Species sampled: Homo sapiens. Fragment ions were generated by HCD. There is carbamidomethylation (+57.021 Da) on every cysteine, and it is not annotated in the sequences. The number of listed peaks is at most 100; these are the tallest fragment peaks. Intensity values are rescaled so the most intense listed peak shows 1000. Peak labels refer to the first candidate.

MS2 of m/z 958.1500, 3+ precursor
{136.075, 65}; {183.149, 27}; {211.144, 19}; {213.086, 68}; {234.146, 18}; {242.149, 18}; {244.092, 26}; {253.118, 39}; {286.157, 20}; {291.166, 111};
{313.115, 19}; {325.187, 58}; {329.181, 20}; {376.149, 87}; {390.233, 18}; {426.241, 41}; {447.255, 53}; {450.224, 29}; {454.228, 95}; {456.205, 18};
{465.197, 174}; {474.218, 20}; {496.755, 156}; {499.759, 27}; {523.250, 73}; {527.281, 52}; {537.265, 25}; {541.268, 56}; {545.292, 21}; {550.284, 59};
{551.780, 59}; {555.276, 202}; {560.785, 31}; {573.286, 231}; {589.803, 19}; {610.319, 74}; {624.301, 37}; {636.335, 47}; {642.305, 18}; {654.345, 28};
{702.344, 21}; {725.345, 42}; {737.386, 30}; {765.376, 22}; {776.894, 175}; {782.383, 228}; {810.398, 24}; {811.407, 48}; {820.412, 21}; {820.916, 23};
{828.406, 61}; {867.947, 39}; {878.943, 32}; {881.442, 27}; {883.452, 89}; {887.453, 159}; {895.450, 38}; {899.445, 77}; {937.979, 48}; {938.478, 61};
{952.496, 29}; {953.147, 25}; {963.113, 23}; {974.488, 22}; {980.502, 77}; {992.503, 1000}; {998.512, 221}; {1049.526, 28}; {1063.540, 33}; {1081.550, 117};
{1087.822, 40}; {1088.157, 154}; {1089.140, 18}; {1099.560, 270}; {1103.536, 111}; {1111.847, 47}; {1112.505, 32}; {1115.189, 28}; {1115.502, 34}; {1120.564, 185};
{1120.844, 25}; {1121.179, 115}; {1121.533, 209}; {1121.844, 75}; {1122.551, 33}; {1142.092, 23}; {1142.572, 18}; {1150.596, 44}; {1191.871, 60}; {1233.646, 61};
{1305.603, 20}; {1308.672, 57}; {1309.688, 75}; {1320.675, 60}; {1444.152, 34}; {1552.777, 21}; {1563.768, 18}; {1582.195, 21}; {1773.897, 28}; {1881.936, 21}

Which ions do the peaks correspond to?
y2 = 234.146, y3 = 291.166, y4 = 390.233, y5 = 447.255, y6 = 610.319, y7 = 725.345, y9 = 895.450, y10 = 992.503, y10 2+ = 496.755, y11 = 1120.564, y11 2+ = 560.785, y12 = 1233.646, y13 = 1320.675, y15 = 1563.768, y17 = 1773.897, y17 2+ = 887.453, y18 2+ = 937.979, y23 2+ = 1150.596, b5 = 474.218, b6 = 573.286, b9 = 828.406, b10 = 899.445, b11 = 998.512, b12 = 1099.560, b14 = 1309.688, b16 = 1552.777, y10-H2O = 974.488, y11-NH3 = 1103.536, y11-H2O 2+ = 551.780, y17-NH3 2+ = 878.943, b5-H2O = 456.205, b6-H2O = 555.276, b9-H2O = 810.398, b10-H2O = 881.442, b11-H2O = 980.502, b12-H2O = 1081.550, a6 = 545.292, internal-PL-CO = 183.149, internal-PL = 211.144, internal-LQ = 242.149, internal-NE = 244.092, internal-PLN = 325.187, internal-SLQ = 329.181, internal-PLNE = 454.228, internal-PSAAVT = 527.281, internal-PLNESL = 654.345, imm Y = 136.075, y18 2+ isotope = 938.478

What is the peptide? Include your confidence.
TPTSSVPSAAVTPLNESLQPLGDYGVGSK
Confidence in the match: 90%
Not ruled out: none close

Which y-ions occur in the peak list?
y2, y3, y4, y5, y6, y7, y9, y10, y11, y12, y13, y15, y17, y18 and y23.

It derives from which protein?
C-Jun-amino-terminal kinase-interacting protein 3 (MAPK8IP3, Q9UPT6), residues 275 to 303.